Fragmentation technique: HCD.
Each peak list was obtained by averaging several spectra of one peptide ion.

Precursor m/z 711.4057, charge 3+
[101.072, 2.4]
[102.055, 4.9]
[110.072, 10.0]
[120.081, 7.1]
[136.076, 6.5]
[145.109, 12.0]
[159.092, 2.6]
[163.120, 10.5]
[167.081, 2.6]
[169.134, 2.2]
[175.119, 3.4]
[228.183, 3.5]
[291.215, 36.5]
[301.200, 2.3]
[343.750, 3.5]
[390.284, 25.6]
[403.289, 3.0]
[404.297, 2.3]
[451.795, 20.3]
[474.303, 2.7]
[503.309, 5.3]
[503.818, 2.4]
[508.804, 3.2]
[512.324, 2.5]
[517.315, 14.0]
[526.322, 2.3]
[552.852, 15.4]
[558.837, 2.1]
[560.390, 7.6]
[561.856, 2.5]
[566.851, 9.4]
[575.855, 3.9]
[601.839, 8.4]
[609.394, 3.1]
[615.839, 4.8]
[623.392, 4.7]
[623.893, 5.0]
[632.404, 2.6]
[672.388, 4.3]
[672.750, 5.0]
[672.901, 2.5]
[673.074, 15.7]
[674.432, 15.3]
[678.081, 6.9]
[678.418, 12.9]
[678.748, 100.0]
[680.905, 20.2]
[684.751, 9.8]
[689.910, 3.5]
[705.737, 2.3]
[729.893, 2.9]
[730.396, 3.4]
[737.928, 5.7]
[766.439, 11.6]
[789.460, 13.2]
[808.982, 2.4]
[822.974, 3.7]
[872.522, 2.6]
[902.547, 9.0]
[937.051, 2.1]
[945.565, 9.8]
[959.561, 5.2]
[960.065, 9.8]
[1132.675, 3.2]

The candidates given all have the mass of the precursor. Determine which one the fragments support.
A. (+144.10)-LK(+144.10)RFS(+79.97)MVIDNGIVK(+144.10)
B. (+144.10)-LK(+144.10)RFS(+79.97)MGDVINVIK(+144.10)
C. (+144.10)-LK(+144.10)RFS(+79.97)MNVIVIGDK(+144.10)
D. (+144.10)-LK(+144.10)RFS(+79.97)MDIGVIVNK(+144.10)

A; (+144.10)-LK(+144.10)RFS(+79.97)MVIDNGIVK(+144.10).

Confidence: 98%
Fragment assignments: imm(F) at 120.08, tag ion at 145.11, y1 at 291.22, b3^2 at 343.75, y2 at 390.28, b5-98^2 at 451.80, b6-98^2 at 517.32, y4 at 560.39, b7^2 at 615.84, b8-98^2 at 623.39, b8-98^2+i at 623.89, y5 at 674.43, prec-98^3 at 678.75, b9-98^2 at 680.91, prec-17^3 at 705.74, b9^2 at 729.89, b9^2+i at 730.40, b10-98^2 at 737.93, b11-98^2 at 766.44, y6 at 789.46, b12-98^2 at 822.97, b13-98^2 at 872.52, y7 at 902.55